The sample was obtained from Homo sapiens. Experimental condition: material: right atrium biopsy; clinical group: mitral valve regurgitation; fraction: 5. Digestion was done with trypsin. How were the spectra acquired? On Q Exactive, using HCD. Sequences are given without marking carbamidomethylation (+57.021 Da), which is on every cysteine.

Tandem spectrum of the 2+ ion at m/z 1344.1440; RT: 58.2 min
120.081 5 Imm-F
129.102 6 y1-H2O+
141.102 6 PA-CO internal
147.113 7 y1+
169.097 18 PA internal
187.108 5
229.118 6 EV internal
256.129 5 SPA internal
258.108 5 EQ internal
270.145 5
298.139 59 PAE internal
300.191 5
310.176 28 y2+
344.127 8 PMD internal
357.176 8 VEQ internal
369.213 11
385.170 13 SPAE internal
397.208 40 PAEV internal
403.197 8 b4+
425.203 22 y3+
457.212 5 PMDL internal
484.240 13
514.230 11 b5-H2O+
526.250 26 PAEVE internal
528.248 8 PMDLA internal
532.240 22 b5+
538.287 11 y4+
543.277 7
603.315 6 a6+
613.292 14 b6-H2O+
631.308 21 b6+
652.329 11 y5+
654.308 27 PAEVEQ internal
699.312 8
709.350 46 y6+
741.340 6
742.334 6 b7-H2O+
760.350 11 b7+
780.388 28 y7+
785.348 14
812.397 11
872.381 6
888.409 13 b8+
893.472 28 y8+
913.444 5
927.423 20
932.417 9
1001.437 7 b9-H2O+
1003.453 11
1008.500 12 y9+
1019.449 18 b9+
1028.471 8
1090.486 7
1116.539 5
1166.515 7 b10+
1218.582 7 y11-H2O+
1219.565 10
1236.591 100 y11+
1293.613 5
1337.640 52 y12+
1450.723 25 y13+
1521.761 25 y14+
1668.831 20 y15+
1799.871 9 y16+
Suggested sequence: FSPAEVEQMFALTPMDLAGNIDYK
How sure: confident
Alternative assignments: none found
Formula: C121H183N27O38S2 | Monoisotopic mass: 2686.2659 Da | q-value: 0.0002 | From protein: Myosin regulatory light chain 2, atrial isoform (MYL7, Q01449) | Position in protein: 138-161 | Neutral mass: 2686.273 Da | Stretches of unproven order: F1-A4, P14-M15